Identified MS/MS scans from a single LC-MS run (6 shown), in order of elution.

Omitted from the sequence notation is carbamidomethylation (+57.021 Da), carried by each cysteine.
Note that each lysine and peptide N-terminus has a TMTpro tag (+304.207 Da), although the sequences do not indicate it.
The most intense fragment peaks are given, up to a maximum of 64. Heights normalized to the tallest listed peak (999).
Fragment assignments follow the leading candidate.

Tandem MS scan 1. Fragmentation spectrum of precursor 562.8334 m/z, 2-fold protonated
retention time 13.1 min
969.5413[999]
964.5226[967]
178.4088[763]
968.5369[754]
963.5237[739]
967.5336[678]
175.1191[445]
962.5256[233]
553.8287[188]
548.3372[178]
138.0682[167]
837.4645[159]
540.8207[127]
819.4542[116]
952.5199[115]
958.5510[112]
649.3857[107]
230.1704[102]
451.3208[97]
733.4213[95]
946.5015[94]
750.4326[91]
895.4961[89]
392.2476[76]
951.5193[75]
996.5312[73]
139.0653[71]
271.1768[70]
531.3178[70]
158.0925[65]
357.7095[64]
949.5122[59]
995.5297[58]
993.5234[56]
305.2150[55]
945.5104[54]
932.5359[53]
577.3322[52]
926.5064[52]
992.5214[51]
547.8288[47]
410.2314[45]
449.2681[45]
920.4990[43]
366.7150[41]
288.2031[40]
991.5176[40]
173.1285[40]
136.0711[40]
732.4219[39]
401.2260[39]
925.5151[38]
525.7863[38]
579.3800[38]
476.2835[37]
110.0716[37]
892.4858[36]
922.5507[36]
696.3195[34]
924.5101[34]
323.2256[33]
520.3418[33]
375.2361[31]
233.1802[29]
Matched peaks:
175.1191	y_1 +R
288.2031	y_2 +L
375.2361	y_3 +S
476.2835	y_4 +T
577.3322	y_5 +T
733.4213	y_7 +GV
392.2476	b_1 +S
449.2681	b_2 +G
548.3372	b_3 +V
649.3857	b_4 +T
750.4326	b_5 +T
837.4645	b_6 +S
158.0925	y_1-NH3
271.1768	y_2-NH3
732.4219	b_5-H2O
819.4542	b_6-H2O
932.5359	b_7-H2O
520.3418	a_3
553.8287	p-H2O^2+
305.2150	cleaved tag
Top candidate: SGVTTSLR
Estimated probability: 99%
Modified residues: only the fixed ones

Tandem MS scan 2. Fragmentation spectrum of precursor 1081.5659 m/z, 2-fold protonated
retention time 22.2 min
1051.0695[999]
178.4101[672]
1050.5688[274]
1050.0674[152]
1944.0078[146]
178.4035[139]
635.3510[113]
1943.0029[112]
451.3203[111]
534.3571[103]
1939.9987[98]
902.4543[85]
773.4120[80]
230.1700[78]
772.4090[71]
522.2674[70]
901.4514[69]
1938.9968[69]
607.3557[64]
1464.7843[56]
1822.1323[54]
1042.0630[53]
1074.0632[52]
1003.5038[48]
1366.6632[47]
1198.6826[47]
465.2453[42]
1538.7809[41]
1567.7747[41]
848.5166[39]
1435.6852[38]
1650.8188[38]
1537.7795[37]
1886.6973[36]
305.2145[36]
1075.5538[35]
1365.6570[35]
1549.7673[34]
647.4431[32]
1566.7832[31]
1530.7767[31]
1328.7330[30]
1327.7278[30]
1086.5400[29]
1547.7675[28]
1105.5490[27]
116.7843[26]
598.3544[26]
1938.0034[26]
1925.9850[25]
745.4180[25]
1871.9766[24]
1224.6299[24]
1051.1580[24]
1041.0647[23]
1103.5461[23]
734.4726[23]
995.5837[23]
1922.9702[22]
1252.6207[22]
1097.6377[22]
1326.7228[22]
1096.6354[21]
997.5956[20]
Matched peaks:
451.3203	y_1 +K
598.3544	y_2 +M(ox)
465.2453	b_1 +C
522.2674	b_2 +G
635.3510	b_3 +I
772.4090	b_4 +H
901.4514	b_5 +E
1103.5461	b_7 +TT
534.3571	y_2-CH4SO
647.4431	y_3-CH4SO
734.4726	y_4-CH4SO
848.5166	y_5-CH4SO
995.5837	y_6-CH4SO
1096.6354	y_7-CH4SO
1326.7228	y_9-CH4SO
607.3557	a_3
1075.5538	a_7
305.2145	cleaved tag
1097.6377	y_7-CH4SO 13C
1327.7278	y_9-CH4SO 13C
1328.7330	y_9-CH4SO 13C2
Top candidate: CGIHETTFNSIM(ox)K
Estimated probability: 90%
Modified residues: oxidation on M12

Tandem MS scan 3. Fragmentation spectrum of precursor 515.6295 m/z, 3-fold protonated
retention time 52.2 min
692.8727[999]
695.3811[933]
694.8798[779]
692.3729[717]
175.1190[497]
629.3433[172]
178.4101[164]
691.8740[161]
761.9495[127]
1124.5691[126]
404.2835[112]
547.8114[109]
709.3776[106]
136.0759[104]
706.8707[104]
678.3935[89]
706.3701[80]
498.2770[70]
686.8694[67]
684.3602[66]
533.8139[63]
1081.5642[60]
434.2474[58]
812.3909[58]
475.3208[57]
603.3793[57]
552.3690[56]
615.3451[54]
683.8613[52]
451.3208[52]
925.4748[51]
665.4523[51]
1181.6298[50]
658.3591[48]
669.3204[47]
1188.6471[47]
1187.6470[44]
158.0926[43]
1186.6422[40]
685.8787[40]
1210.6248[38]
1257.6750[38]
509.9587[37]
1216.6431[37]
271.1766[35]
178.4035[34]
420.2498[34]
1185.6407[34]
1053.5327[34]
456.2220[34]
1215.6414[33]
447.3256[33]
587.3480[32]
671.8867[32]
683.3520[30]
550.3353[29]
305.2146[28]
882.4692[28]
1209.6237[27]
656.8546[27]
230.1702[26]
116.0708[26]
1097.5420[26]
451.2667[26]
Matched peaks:
175.1190	y_1 +R
451.2667	y_3 +YI
550.3353	y_4 +V
678.3935	y_5 +Q
404.2835	b_1 +V
475.3208	b_2 +A
603.3793	b_3 +Q
1257.6750	b_8
158.0926	y_1-NH3
271.1766	y_2-NH3
812.3909	y_6-NH3
925.4748	y_7-NH3
1053.5327	y_8-NH3
1124.5691	y_9-NH3
447.3256	a_2
509.9587	p-NH3^3+
136.0759	Y immonium
305.2146	cleaved tag
Top candidate: VAQLEQVYIR, carrying a sodium ion in place of a proton (+21.982 Da) at an undetermined site
Estimated probability: 90%
From protein: Small nuclear ribonucleoprotein Sm D3 (SNRPD3, P62318); Organism: Homo sapiens

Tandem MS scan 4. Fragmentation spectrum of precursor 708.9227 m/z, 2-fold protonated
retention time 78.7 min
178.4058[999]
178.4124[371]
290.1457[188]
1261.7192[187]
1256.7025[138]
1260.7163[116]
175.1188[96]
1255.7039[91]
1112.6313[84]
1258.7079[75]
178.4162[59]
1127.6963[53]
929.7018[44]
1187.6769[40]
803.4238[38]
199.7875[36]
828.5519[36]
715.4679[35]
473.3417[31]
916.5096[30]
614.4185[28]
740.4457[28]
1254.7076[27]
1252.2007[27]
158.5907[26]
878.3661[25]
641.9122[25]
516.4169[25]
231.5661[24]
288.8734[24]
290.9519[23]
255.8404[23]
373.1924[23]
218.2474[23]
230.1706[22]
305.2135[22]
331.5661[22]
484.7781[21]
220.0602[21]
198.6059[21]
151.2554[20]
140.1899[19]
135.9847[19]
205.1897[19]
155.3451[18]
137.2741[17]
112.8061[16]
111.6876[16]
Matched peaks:
175.1188	y_1 +R
290.1457	y_2 +D
803.4238	y_7
916.5096	y_8 +L
614.4185	b_3 +PVL
715.4679	b_4 +T
828.5519	b_5 +L
1127.6963	b_8 +LAD
473.3417	a_2
305.2135	cleaved tag
Top candidate: PVLTLLADDR
Estimated probability: 99%
Modified residues: only the fixed ones; From protein: F-box/WD repeat-containing protein 9 (FBXW9, Q5XUX1); Organism: Homo sapiens

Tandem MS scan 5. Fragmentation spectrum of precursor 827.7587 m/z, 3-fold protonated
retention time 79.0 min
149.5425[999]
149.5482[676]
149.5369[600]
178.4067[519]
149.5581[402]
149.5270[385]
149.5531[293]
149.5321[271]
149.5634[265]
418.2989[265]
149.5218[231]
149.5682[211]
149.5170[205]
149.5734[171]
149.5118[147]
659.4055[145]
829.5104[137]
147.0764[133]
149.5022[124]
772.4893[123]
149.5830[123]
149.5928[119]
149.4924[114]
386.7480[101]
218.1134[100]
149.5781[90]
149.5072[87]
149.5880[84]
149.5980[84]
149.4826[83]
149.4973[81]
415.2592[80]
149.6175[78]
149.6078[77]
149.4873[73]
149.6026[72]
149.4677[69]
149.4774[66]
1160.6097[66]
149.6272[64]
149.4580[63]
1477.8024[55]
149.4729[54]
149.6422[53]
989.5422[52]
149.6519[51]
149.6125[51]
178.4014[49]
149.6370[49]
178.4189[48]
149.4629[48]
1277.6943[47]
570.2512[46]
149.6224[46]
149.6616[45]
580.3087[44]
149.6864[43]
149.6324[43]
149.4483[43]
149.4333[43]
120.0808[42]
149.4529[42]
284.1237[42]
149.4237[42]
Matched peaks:
147.0764	y_1 +Q
218.1134	y_2 +A
418.2989	b_1 +L
659.4055	b_4 +PSG
772.4893	b_5 +L
829.5104	b_6 +G
989.5422	b_7 +C
120.0808	F immonium
Top candidate: LPSGLGCSTVLSPEGSAQFAAQ
Estimated probability: 90%
Modified residues: only the fixed ones; From protein: Bifunctional phosphoribosylaminoimidazole carboxylase/phosphoribosylaminoimidazole succinocarboxamide synthetase (PAICS, P22234); Organism: Homo sapiens

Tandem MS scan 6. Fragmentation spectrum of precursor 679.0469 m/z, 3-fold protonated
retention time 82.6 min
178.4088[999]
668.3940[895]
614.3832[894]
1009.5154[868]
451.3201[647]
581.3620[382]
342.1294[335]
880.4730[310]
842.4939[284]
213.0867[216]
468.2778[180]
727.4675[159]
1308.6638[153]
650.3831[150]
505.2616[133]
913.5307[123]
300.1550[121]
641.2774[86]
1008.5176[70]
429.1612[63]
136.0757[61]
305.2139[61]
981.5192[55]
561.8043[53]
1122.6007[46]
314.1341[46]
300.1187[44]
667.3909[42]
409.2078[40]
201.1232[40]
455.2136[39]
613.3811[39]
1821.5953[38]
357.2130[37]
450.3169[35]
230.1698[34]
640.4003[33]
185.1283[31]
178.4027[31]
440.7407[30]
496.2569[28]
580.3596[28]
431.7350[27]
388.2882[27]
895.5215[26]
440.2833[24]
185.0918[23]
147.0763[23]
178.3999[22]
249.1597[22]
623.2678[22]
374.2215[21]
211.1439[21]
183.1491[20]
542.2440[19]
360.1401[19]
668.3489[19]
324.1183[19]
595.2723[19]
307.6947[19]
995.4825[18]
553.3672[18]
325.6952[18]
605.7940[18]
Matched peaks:
451.3201	y_1 +K
614.3832	y_2 +Y
307.6947	y_2^2+
727.4675	y_3 +L
842.4939	y_4 +D
913.5307	y_5 +A
468.2778	b_1 +Y
581.3620	b_2 +I
668.3940	b_3 +S
880.4730	b_5 +PD
1009.5154	b_6 +Q(deam)
1122.6007	b_7 +L
1308.6638	b_9 +AD
895.5215	y_5-H2O
650.3831	b_3-H2O
440.2833	a_1
553.3672	a_2
640.4003	a_3
981.5192	a_6
185.0918	SP internal
185.1283	LA internal
201.1232	IS internal
213.0867	PD internal
300.1187	SPD internal
300.1550	LAD internal
342.1294	PDQ(deam) internal
429.1612	SPDQ(deam) internal
455.2136	PDQ(deam)L internal
641.2774	PDQ(deam)LAD internal
136.0757	Y immonium
305.2139	cleaved tag
Top candidate: YISPDQ(deam)LADLYK
Estimated probability: 99%
Modified residues: deamidation on Q6; From protein: Alpha-enolase (ENO1, P06733); Organism: Homo sapiens

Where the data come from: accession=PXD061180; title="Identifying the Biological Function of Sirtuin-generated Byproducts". The sample was sourced from Homo sapiens. Conditions of this sample: strain: HCT116; material: cell lysate; extract: soluble fraction after 48-58 °C heat gradient; multiplexed treatments: water control, O-acetyl-ADP-ribose, ADP-ribose, nicotinamide, NAD, AMP (1 mM each). Proteolysis was carried out with trypsin. Precursors were fragmented using HCD; instrument: Orbitrap Fusion Lumos.